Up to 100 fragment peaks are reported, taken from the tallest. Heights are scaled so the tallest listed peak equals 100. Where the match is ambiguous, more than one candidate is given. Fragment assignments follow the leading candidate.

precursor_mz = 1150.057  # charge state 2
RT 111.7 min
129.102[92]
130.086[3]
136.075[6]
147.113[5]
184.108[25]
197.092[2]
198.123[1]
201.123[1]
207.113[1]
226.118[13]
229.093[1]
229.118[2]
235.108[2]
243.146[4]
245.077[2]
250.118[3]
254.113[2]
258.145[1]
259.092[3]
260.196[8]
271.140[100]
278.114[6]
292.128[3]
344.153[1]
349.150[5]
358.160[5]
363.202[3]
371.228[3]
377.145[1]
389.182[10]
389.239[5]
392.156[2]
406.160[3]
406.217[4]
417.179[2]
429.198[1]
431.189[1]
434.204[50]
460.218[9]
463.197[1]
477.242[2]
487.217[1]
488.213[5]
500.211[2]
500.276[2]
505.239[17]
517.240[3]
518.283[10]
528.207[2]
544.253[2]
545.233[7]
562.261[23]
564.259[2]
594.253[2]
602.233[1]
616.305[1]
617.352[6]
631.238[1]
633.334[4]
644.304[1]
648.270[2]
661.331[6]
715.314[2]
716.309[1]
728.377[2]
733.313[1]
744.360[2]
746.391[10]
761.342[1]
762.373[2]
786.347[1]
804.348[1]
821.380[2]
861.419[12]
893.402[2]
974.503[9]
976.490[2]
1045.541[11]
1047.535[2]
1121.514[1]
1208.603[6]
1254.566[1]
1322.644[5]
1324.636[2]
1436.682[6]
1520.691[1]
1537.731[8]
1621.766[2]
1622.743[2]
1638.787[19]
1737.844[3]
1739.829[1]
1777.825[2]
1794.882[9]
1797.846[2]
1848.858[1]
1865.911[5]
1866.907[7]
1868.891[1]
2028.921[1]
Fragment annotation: [(147.113, "y1 +K"), (260.196, "y2 +L"), (389.239, "y3 +E"), (518.283, "y4 +E"), (617.352, "y5 +V"), (746.391, "y6 +E"), (861.419, "y7 +D"), (974.503, "y8 +L"), (1045.541, "y9 +A"), (1208.603, "y10 +Y"), (1322.644, "y11 +N"), (1436.682, "y12 +N"), (1537.731, "y13 +T"), (1638.787, "y14 +T"), (1737.844, "y15 +V"), (1794.882, "y16 +G"), (1865.911, "y17 +A"), (271.140, "b2 +[+57.0215]-VN"), (434.204, "b3 +Y"), (505.239, "b4 +A"), (562.261, "b5 +G"), (661.331, "b6 +V"), (762.373, "b7 +T"), (1254.566, "b11"), (130.086, "y1-NH3"), (371.228, "y3-H2O"), (500.276, "y4-H2O"), (728.377, "y6-H2O"), (1621.766, "y14-NH3"), (254.113, "b2-NH3"), (417.179, "b3-NH3"), (488.213, "b4-NH3"), (544.253, "b5-H2O"), (545.233, "b5-NH3"), (644.304, "b6-NH3"), (744.360, "b7-H2O"), (129.102, "a1"), (243.146, "a2"), (477.242, "a4"), (633.334, "a6"), (201.123, "internal-VT"), (207.113, "internal-YA-CO"), (229.093, "internal-NN"), (229.118, "internal-LD"), (235.108, "internal-YA"), (245.077, "internal-DE"), (250.118, "internal-NY-CO"), (258.145, "internal-GVT"), (259.092, "internal-EE"), (278.114, "internal-NY"), (292.128, "internal-YAG"), (349.150, "internal-NYA"), (358.160, "internal-LDE"), (392.156, "internal-NNY"), (429.198, "internal-ALDE"), (431.189, "internal-TTNN"), (136.075, "imm Y"), (1866.907, "y17 isotope")]
Leading candidate: [+57.0215]-VNYAGVTTNNYALDEVEELK, 0.35
Measured neutral mass: 2298.099 Da

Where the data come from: Source organism: Chlorella vulgaris. The study compares protein extraction from the green alga Chlorella vulgaris by classical microwave treatment and by a self-developed spark discharge (plasma), and looks at protein modifications to judge which method is gentler. Proteins were recovered from the supernatant and the pellet, processed either directly after treatment or after 2 h incubation on ice. Sample conditions: material: whole cells; treatment: spark discharge; extract: pellet; time: directly processed. The protein sample was treated with trypsin for digestion. Acquired on Q Exactive with HCD.